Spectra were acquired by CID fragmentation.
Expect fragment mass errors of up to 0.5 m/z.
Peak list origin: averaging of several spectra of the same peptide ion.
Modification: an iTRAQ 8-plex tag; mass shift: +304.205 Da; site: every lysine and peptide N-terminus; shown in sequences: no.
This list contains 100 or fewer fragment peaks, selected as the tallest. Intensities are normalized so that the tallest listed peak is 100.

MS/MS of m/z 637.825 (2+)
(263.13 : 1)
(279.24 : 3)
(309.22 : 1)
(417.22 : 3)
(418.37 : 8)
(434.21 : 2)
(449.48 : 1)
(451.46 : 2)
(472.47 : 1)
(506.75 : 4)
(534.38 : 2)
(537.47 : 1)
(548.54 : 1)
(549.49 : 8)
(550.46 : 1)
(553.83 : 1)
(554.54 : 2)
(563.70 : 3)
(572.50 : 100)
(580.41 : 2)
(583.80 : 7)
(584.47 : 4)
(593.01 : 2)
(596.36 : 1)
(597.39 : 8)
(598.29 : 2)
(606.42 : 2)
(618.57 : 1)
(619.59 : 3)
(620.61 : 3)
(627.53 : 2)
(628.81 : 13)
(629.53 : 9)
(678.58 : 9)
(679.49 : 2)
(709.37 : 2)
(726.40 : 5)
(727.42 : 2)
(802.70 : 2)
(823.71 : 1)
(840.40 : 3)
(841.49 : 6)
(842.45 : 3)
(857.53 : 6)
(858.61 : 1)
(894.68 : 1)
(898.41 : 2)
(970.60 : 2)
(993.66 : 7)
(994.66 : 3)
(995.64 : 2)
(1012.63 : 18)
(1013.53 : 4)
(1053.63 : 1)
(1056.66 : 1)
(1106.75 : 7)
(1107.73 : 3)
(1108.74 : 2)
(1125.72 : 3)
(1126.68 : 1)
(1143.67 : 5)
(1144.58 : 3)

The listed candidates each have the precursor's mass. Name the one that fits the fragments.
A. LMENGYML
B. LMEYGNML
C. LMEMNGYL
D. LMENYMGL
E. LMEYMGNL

Candidate B, LMEYGNML.

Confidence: almost certain
Annotated peaks: y4-NH3+ at 417.22, b1+ at 418.37, b2+ at 549.49, b2+ 13C at 550.46, y5-NH3+ at 580.41, y5+ at 597.39, y5+ 13C at 598.29, prec-H2O++ at 628.81, b3+ at 678.58, b3+ 13C at 679.49, y6-NH3+ at 709.37, y6+ at 726.40, y6+ 13C at 727.42, y7-NH3+ at 840.40, b4+ at 841.49, b4+ 13C at 842.45, y7+ at 857.53, y7+ 13C at 858.61, b6+ at 1012.63, b6+ 13C at 1013.53, b7-H2O+ at 1125.72, b7+ at 1143.67, b7+ 13C at 1144.58